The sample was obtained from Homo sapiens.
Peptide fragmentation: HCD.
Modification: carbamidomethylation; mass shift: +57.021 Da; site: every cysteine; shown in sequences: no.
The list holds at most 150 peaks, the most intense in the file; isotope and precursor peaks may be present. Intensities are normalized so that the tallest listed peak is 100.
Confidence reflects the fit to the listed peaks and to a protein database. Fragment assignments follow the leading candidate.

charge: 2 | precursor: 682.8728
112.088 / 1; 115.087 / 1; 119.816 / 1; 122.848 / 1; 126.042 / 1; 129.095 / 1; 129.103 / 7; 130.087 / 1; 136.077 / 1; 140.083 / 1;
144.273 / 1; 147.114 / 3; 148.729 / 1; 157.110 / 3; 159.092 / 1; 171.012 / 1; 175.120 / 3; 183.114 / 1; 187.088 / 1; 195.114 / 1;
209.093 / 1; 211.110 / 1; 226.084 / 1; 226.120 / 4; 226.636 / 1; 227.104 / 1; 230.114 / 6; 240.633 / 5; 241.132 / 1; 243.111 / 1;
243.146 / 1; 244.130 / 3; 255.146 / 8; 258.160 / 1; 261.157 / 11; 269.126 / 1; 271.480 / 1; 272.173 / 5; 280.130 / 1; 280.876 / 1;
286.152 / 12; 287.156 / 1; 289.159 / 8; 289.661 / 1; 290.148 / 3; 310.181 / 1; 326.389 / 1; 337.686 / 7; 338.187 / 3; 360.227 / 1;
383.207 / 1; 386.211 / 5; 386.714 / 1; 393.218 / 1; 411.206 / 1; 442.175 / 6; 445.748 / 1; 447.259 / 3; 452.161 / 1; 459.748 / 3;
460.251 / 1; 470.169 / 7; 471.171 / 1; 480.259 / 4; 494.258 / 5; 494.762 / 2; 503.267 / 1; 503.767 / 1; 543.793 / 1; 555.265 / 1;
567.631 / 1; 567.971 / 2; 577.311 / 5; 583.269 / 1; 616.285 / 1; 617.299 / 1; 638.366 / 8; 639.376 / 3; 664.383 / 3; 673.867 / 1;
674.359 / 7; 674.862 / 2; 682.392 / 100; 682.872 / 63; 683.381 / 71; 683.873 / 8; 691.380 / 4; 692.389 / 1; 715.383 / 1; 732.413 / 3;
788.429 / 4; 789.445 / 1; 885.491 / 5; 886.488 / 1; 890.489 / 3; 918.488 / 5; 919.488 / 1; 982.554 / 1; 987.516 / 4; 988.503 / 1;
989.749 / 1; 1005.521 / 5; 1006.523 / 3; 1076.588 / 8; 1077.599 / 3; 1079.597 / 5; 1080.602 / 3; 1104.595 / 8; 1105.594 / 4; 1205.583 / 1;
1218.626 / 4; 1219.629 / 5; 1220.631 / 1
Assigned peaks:
y1+ 147.114
y2+ 261.157
y3+ 360.227
y4+ 447.259
y6+ 691.380
y7+ 788.429
y8+ 885.491
y9+ 982.554
y10+ 1079.597
b2+ 286.152
b3+ 383.207
b4+ 480.259
b5+ 577.311
b6+ 674.359
b6++ 337.686
b7++ 386.211
b8+ 918.488
b8++ 459.748
b9+ 1005.521
b9++ 503.267
b10+ 1104.595
b11+ 1218.626
y1-H2O+ 129.103
y1-NH3+ 130.087
y2-H2O+ 243.146
y2-NH3+ 244.130
b2-NH3+ 269.126
b9-H2O+ 987.516
b9-NH3+ 988.503
b9-H2O++ 494.258
b10-H2O++ 543.793
a2+ 258.160
a8+ 890.489
a10+ 1076.588
parent-H2O++ 673.867
parent++ 682.872
int. PP 195.114
int. EP-H2O 209.093
int. EP 227.104
immonium R-NH3 112.088
b2+ M+1 287.156
b6++ M+1 338.187
b7++ M+1 386.714
b8++ M+1 460.251
b9-H2O++ M+1 494.762
b9++ M+1 503.767
y6+ M+1 692.389
y8+ M+1 886.488
b8+ M+1 919.488
b9+ M+1 1006.523
a10+ M+1 1077.599
y10+ M+1 1080.602
b10+ M+1 1105.594
b11+ M+1 1219.629
b11+ M+2 1220.631
Peptide matches:
1. REPPPPPFSVNK (near certain)
Monoisotopic mass: 1363.7248 Da; Precursor neutral mass: 1363.731 Da; Order taken from the database: R1-E2